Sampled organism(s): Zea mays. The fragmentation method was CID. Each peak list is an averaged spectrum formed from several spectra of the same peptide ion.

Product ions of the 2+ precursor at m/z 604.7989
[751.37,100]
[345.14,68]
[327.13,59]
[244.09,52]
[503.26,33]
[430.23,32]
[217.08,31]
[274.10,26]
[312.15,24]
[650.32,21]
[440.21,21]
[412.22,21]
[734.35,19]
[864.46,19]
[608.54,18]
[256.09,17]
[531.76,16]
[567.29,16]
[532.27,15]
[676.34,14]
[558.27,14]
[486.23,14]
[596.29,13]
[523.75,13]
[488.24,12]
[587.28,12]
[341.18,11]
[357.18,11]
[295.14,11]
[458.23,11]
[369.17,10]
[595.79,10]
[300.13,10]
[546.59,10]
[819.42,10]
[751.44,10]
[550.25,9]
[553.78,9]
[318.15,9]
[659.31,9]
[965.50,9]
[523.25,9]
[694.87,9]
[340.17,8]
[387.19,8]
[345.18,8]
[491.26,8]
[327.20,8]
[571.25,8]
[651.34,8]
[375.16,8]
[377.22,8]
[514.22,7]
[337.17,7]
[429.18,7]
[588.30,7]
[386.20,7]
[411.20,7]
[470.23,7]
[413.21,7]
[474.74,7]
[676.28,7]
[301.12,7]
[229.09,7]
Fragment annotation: 375.16: y4 | 503.26: y5 | 650.32: y6 | 751.37: y7 | 864.46: y8 | 965.50: y9 | 244.09: b3 | 345.14: b4 | 458.23: b5 | 474.74: b9^2+ | 531.76: b10^2+ | 567.29: b11^2+ | 486.23: y5-NH3 | 734.35: y7-NH3 | 327.13: b4-H2O | 440.21: b5-H2O | 523.25: b10-NH3^2+ | 558.27: b11-H2O^2+ | 430.23: a5 | 595.79: precursor-H2O^2+ | 596.29: precursor-NH3^2+ | 217.08: int DT | 229.09: int NN | 256.09: int GDT-H2O | 274.10: int GDT | 300.13: int NNA | 357.18: int KNN | 377.22: int TFK | 387.19: int GDTI | 491.26: int TFKN | 532.27: b10^2+ iso1
Candidate: AGDTITFKNNAG, probability 99%
PTMs: none | Elemental formula: C51H81N15O19 | Calculated monoisotopic mass: 1207.5833 Da | Explained intensity: 68% | Bond coverage: 9 of 11